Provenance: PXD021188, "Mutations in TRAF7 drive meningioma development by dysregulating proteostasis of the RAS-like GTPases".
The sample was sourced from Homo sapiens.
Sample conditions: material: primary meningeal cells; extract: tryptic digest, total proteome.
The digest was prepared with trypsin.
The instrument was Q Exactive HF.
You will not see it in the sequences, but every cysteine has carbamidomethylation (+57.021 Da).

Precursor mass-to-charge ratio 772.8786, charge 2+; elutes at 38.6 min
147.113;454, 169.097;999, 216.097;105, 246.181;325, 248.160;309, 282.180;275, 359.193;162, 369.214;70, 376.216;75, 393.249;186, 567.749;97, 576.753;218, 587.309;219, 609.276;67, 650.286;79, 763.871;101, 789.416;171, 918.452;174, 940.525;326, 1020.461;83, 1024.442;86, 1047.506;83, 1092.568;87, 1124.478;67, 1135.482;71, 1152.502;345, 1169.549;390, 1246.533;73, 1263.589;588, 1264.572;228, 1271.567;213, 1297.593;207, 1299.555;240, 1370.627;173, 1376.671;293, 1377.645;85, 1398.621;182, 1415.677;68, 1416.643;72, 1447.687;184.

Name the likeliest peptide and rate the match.
EAHDRAENTQFVK
How sure: 95%
Alternatives: none

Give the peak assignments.
- y1, 147.113
- b10, 1152.502
- y2, 246.181
- b11, 1299.555
- b10²⁺, 576.753
- a11, 1271.567
- y3, 393.249
- b12, 1398.621
- parent-H2O²⁺, 763.871
- b10-H2O²⁺, 567.749
- y9, 1092.568
- b9, 1024.442
- b11²⁺, 650.286
- y3-NH3, 376.216
- b10-NH3, 1135.482
- b5, 609.276
Further peaks fit a co-eluting peptide: PALSEEERQEQTK, 2+, precursor 772.88. Ions: b2 169.097, y2 248.160, b3 282.180, b4 369.214, y6 789.416, y8 1047.506, b11 1297.593